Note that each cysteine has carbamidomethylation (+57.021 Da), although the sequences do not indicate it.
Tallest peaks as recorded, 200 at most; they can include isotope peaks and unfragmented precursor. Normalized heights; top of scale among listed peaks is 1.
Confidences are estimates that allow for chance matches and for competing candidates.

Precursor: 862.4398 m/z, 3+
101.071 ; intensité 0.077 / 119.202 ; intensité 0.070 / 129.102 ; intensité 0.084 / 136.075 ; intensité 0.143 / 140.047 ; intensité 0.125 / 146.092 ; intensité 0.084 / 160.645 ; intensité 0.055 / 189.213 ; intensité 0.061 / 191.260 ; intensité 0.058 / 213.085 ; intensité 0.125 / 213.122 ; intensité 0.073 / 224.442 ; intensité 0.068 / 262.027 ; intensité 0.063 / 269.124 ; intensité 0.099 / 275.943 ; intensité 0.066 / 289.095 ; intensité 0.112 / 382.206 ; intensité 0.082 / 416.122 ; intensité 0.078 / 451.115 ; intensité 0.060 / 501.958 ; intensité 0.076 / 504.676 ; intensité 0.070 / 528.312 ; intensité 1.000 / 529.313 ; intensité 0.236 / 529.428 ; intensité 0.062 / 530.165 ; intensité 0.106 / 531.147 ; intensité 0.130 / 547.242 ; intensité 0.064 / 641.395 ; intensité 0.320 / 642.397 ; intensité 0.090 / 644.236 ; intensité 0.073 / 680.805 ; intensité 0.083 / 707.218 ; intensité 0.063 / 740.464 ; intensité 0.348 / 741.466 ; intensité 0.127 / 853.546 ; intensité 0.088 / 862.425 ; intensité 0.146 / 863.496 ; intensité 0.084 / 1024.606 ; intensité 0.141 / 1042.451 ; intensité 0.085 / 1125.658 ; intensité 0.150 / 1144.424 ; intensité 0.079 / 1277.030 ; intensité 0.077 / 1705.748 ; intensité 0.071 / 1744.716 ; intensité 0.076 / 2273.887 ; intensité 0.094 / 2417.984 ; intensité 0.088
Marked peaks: 101.07 -> a1, 129.10 -> y1-H2O, 213.09 -> PD internal, 269.12 -> PGN internal, 289.10 -> b2, 382.21 -> IPGN internal, 416.12 -> b4-NH3, 528.31 -> y5, 529.31 -> y5 isotope, 530.17 -> b5-H2O, 531.15 -> b5-NH3, 641.40 -> y6, 642.40 -> y6 isotope, 644.24 -> b6-NH3, 740.46 -> y7, 741.47 -> y7 isotope, 853.55 -> y8, 1024.61 -> y10, 1125.66 -> y11
Candidate: QCGSDICKPDLSVTGNLVIPGNLK
Probability: 90%
Modifications: only the fixed ones; Calculated mass: 2584.2989 Da; Explained intensity: 62%; Bond coverage: 7 of 23; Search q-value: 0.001; Source protein: Integrin alpha-9-like isoform X1 (LOC116307695, A0A6P8J1S0); Position in protein: 629-652; Observed mass: 2584.298 Da

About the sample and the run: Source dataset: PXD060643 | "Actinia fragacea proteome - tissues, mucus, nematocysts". Species: Actinia fragacea. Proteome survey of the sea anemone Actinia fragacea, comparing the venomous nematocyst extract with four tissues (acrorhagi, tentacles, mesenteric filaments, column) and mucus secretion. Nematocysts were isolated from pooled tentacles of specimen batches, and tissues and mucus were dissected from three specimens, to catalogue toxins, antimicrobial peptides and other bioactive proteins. Sample conditions: extract: SDT buffer protein extract, trypsin digest. The proteins underwent trypsin digestion. The experiment used Q Exactive HF as its mass spectrometer.